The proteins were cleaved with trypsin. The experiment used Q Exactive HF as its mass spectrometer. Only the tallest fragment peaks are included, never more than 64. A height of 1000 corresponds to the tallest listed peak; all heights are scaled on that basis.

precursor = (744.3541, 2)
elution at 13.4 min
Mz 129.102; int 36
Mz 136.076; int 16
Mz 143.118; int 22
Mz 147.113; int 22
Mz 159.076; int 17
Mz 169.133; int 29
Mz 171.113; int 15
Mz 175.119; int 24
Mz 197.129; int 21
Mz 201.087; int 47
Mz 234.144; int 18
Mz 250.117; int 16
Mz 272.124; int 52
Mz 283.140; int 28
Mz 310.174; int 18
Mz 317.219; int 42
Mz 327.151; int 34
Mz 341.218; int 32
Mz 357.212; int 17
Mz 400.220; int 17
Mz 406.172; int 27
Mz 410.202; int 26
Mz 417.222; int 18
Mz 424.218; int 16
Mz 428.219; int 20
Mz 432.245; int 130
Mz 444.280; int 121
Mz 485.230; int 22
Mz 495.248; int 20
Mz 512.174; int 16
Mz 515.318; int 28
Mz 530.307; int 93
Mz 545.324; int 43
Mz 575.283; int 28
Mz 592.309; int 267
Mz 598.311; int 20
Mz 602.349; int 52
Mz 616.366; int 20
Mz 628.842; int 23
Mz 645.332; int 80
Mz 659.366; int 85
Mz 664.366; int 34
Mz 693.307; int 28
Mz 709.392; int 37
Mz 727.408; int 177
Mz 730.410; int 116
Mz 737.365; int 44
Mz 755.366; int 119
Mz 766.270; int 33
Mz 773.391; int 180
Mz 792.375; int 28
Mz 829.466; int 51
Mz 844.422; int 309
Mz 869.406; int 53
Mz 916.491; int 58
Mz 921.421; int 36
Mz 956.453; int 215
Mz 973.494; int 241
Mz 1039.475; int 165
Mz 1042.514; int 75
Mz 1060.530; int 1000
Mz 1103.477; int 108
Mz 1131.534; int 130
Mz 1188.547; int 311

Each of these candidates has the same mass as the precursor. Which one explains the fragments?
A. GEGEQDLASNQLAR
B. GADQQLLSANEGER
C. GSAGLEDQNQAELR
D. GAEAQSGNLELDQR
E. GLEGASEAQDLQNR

Answer: E

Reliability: 0.99
Ions assigned: 143.118: a2 | 171.113: b2 | 175.119: y1 | 400.220: a5 | 410.202: b5-H2O | 417.222: y3 | 428.219: b5 | 530.307: y4 | 645.332: y5 | 755.366: y6-H2O | 773.391: y6 | 844.422: y7 | 956.453: y8-NH3 | 1131.534: y10 | 1188.547: y11